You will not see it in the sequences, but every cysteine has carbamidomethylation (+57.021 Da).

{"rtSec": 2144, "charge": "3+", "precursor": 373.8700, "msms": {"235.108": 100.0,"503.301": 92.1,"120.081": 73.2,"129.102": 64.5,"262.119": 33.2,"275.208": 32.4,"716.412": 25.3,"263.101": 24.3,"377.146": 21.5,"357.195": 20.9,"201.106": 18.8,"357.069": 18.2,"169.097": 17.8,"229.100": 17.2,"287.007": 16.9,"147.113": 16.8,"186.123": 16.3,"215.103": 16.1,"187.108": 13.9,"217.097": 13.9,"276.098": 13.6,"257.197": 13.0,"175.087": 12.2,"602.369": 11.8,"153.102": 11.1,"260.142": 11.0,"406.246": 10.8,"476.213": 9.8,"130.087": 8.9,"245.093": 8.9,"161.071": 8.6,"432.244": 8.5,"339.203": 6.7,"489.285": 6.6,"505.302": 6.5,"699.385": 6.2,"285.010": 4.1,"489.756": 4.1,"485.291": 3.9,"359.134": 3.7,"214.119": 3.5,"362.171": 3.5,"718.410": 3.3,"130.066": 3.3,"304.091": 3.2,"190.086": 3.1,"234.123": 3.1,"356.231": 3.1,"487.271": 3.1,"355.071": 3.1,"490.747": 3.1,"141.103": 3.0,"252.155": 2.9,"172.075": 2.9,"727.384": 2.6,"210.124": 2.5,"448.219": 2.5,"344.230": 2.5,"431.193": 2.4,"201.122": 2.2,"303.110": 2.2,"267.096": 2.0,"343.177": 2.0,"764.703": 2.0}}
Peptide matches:
* [Acetyl]-VDFNVPMKK [0.90]
Theoretical neutral mass: 1118.5794 Da
Precursor error: +7.8 ppm
Explained intensity: 48%
Cleavages seen: 8 of 8
Protein: Phosphoglycerate kinase 2 (PGK2, P07205)
Location: 23-31
Neutral mass: 1118.588 Da
Stretches of unproven order: none
Interpreted peaks:
| m/z | ion |
|---|---|
| 147.113 | y1 +K |
| 275.208 | y2 +K |
| 406.246 | y3 +M |
| 503.301 | y4 +P |
| 252.155 | y4²⁺ |
| 602.369 | y5 +V |
| 716.412 | y6 +N |
| 432.244 | y7²⁺ +F |
| 489.756 | y8²⁺ +D |
| 129.102 | y1-H2O |
| 130.087 | y1-NH3 |
| 257.197 | y2-H2O |
| 485.291 | y4-H2O |
| 699.385 | y6-NH3 |
| 357.195 | internal PMK |
| 377.146 | internal DFN |
| 476.213 | internal DFNV |
| 120.081 | F immonium |

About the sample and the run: Organism: Homo sapiens. The sample was digested using trypsin. Ion dissociation was performed by HCD.